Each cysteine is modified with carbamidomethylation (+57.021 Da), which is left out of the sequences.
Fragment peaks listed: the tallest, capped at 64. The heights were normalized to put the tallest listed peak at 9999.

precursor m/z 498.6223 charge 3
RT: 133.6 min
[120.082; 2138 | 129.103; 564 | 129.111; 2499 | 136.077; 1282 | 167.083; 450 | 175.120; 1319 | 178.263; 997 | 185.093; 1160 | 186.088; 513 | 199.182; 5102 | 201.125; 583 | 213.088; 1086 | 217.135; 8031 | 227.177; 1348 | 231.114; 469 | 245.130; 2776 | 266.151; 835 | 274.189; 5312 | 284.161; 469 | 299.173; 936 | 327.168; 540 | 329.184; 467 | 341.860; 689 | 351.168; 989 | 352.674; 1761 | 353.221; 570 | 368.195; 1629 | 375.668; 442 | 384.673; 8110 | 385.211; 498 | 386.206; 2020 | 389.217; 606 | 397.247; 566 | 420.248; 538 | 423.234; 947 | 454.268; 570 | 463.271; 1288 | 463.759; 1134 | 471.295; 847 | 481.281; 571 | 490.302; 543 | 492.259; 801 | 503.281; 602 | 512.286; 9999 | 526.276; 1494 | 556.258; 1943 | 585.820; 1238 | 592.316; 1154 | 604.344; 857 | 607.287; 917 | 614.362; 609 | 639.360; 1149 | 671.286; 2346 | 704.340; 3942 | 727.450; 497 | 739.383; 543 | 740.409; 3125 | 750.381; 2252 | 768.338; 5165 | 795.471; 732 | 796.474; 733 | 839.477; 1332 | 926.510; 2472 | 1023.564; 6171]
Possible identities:
1) LLPFPSVTLHDVR (99%)
Modifications: none
Molecular formula: C70H112N18O18
Calculated monoisotopic mass: 1492.8402 Da
Explained intensity: 54%
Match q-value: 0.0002
Observed mass: 1492.845 Da
Order taken from the database: none
Annotated peaks:
mz,ion
175.120,y1
274.189,y2
389.217,y3
526.276,y4
639.360,y5
740.409,y6
839.477,y7
926.510,y8
463.759,y8++
1023.564,y9
512.286,y9++
585.820,y10++
423.234,y11+++
227.177,b2
471.295,b4
503.281,y9-H2O++
199.182,a2
167.083,PS-H2O internal
185.093,PS internal
201.125,VT internal
217.135,PF-CO internal
245.130,PF internal
266.151,PSV-H2O internal
284.161,PSV internal
385.211,PSVT internal
120.082,imm F

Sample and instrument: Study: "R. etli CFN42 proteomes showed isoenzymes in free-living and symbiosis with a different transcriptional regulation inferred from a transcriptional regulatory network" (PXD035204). Species: Rhizobium etli CFN 42. Digestion protease: trypsin. Fragmentation: HCD; instrument: LTQ.